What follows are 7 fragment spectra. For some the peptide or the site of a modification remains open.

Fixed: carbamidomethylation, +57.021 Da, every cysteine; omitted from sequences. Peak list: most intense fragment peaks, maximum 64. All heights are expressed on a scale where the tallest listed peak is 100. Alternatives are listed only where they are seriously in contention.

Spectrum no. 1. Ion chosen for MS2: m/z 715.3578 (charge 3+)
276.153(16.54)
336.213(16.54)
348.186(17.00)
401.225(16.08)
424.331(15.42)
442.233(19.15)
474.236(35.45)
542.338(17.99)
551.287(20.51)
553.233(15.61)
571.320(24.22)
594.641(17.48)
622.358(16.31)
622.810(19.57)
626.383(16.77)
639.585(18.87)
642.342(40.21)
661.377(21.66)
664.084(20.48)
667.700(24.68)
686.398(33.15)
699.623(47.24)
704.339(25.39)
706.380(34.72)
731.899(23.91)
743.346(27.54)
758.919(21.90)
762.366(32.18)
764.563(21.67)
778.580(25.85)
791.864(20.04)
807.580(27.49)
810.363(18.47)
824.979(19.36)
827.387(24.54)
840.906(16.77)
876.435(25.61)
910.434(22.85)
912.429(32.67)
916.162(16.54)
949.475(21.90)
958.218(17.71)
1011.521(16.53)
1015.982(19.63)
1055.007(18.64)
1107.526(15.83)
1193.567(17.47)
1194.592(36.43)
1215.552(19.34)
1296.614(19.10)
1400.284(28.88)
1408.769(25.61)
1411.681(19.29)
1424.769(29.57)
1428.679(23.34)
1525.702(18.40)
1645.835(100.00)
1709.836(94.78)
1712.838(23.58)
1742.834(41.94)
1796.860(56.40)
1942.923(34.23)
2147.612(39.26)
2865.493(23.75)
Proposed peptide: LAYSPSM(+15.99)GLYLGIYM(+15.99)HAPK - low, 60%; something unlisted - low, 40%
Peak annotations: y6 at 762.366, y15 at 1709.836, y16 at 1796.860, y18 2+ at 1015.982, b3 at 348.186, y15-CH4SO at 1645.835, y17-NH3 at 1942.923, b11-H2O at 1194.592

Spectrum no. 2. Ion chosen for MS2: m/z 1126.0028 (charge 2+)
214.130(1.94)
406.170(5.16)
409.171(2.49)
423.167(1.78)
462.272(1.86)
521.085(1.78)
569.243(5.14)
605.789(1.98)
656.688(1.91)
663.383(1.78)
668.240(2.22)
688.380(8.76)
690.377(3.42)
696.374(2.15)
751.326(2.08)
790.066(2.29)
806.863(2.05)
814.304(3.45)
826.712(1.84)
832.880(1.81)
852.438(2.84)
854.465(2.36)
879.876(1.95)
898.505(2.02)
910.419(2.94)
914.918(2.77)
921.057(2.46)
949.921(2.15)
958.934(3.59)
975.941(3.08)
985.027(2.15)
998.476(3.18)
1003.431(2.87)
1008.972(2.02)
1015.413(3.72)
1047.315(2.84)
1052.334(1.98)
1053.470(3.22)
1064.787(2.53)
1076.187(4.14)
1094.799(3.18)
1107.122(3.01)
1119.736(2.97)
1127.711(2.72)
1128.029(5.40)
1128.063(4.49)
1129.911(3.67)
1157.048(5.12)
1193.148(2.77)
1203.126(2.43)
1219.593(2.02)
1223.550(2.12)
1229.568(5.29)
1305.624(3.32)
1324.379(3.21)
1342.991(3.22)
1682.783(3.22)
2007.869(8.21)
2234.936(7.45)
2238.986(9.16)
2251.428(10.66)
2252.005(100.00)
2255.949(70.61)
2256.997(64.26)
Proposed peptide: RGFEVVYM(+15.99)TEPIDEYCVQ - high, 90%
Taxon: Mus musculus; Stretches of unproven order: R1-G2, F3-V6, Y7-M8, T9-E14, V17-Q18
Peak annotations: y3 at 406.170, y4 at 569.243, b2 at 214.130, b6 at 688.380, b8 at 998.476, b14 at 1682.783, b16 2+ at 1003.431, b10-H2O 2+ at 605.789, b14-H2O 2+ at 832.880, b15-NH3 2+ at 914.918

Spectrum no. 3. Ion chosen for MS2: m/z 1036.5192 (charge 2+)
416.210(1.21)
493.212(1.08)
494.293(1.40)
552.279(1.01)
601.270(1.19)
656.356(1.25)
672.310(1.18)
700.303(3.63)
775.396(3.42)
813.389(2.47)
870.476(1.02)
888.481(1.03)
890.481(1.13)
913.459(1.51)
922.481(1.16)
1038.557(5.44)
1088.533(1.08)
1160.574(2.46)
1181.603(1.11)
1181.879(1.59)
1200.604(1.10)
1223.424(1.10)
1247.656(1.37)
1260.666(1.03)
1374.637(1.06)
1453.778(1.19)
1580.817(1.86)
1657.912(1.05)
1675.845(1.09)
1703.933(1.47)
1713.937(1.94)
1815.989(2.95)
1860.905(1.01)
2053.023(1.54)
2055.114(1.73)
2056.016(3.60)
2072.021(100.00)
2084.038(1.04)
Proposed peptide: NDYVHALVAYFNIEFTR - high, 90%
Taxon: Mus musculus; Stretches of unproven order: N1-V4, H5-A6, A9-I13, E14-R17
Peak annotations: y4 at 552.279, y9 at 1160.574, y13 at 1580.817, b6 at 700.303, b7 at 813.389, y15-NH3 2+ at 913.459, a6 at 672.310, precursor at 2072.021

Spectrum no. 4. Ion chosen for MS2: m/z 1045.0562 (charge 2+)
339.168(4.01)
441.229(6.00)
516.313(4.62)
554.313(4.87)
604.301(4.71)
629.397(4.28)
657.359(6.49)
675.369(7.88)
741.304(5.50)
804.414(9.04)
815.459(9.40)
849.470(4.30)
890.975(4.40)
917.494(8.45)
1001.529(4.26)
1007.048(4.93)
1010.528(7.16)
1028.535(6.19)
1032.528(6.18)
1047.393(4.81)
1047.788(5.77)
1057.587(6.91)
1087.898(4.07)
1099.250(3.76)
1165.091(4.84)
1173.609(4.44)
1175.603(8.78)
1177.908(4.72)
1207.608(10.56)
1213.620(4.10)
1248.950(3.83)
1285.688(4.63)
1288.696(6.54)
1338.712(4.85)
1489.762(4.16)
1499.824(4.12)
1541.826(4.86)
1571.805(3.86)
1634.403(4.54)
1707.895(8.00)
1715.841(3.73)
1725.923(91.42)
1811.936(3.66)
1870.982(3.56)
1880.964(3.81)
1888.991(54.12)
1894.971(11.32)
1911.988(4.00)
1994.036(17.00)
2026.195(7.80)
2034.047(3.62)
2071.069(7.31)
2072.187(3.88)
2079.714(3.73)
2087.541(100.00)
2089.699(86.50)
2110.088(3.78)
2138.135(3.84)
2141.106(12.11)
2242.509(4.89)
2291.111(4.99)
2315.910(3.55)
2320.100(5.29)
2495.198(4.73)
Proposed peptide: SIYPTLEIDIEGELQQLK - very high, 99%
Taxon: Mus musculus; Stretches of unproven order: P4-L6, I10-E11, G12-E13, Q15-K18
Peak annotations: y4 at 516.313, y5 at 629.397, y7 at 815.459, y9 at 1057.587, y11 at 1285.688, y15 at 1725.923, y16 at 1888.991, y17 2+ at 1001.529, b6 at 675.369, b7 at 804.414, b8 at 917.494, b9 at 1032.528, y15-H2O at 1707.895, y16-H2O at 1870.982, b6-H2O at 657.359

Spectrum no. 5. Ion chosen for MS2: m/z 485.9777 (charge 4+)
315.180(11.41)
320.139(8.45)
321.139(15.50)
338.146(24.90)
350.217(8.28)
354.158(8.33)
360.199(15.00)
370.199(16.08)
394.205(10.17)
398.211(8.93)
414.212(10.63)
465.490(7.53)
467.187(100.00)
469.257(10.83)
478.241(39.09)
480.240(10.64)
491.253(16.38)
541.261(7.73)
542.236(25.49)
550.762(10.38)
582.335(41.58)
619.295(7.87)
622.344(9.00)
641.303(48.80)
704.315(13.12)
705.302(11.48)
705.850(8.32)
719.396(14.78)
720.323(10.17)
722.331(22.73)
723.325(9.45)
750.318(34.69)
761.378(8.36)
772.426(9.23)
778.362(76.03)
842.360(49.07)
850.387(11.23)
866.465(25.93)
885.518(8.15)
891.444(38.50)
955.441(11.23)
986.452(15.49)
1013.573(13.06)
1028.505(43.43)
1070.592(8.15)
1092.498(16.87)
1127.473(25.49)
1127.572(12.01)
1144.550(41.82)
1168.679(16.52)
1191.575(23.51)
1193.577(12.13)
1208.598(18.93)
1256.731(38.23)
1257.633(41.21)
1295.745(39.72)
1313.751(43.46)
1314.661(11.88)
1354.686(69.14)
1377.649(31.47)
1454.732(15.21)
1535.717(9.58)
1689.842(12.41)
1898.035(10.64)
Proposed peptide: HAEEPWVHLHYYGM(+15.99)R - very high, 99%
Taxon: Mus musculus; Stretches of unproven order: H1-E3, Y12-R15
Peak annotations: y4 at 542.236, y5 at 705.302, y6 at 842.360, y7 at 955.441, y8 at 1092.498, y9 at 1191.575, y10 at 1377.649, b3 at 338.146, b4 at 467.187, b6 at 750.318, b8 at 986.452, y4-CH4SO at 478.241, y5-CH4SO at 641.303, y6-CH4SO at 778.362, y7-CH4SO at 891.444, y8-CH4SO at 1028.505, y9-CH4SO at 1127.572, b3-H2O at 320.139, b9-H2O 2+ at 541.261, VHL internal at 350.217, LHY internal at 414.212

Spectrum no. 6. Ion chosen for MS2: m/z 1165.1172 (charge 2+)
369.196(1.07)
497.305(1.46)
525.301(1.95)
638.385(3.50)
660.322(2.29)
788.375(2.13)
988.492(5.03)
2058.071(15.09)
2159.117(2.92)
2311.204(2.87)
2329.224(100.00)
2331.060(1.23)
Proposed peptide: GLTPGVIYEGQLISIQQYGHR - high, 90%
Taxon: Mus musculus; Stretches of unproven order: G1-L2, P4-V6, Y8-I13, S14-I15, Q17-Y18, G19-R21
Peak annotations: y3 at 369.196, y5 at 660.322, y6 at 788.375, y8 at 988.492, y18 at 2058.071, y19 at 2159.117, b6 at 525.301, b7 at 638.385, a6 at 497.305, precursor at 2329.224

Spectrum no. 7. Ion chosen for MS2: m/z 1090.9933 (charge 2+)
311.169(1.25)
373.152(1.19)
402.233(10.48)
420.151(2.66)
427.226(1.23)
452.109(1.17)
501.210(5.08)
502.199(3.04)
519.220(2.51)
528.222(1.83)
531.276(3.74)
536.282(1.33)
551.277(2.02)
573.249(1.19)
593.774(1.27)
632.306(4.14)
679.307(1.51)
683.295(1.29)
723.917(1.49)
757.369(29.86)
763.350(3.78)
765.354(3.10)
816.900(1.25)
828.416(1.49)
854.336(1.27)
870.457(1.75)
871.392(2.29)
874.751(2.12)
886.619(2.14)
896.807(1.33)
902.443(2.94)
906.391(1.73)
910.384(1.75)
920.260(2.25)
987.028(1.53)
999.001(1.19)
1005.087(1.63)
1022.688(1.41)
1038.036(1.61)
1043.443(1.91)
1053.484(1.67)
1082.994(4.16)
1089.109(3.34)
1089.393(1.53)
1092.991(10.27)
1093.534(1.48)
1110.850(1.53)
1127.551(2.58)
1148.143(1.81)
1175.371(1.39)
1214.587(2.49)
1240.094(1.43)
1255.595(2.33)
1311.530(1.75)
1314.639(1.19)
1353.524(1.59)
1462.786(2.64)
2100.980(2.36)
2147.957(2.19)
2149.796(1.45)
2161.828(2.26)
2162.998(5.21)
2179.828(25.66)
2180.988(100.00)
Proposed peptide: NGM(+15.99)TVLMM(+15.99)GSADALPEEPSAK - high, 90%; NGM(+15.99)TVLM(+15.99)MGSADALPEEPSAK - very low, 10%
Too few site-determining ions to place the modification firmly.
Taxon: Mus musculus; Stretches of unproven order: N1-T4, A11-A13, P15-E16, P18-K21
Peak annotations under the best match: y4 at 402.233, y5 at 531.276, y7 at 757.369, y8 at 870.457, y11 at 1127.551, y12 at 1214.587, b4 at 420.151, b5 at 519.220, b6 at 632.306, b7 at 763.350, b8 at 910.384, b13 at 1311.530, b5-H2O at 501.210, b5-NH3 at 502.199, precursor at 2180.988

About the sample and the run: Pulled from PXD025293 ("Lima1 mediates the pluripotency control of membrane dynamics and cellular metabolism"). Source species: Mus musculus. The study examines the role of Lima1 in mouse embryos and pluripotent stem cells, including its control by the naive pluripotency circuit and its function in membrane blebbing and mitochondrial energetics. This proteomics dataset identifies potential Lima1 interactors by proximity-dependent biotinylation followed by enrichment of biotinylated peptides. Enzymatic digestion was performed using trypsin. Analysis was carried out on timsTOF Pro. Fragment peaks have been charge-reduced to 1+ wherever their charge could be determined.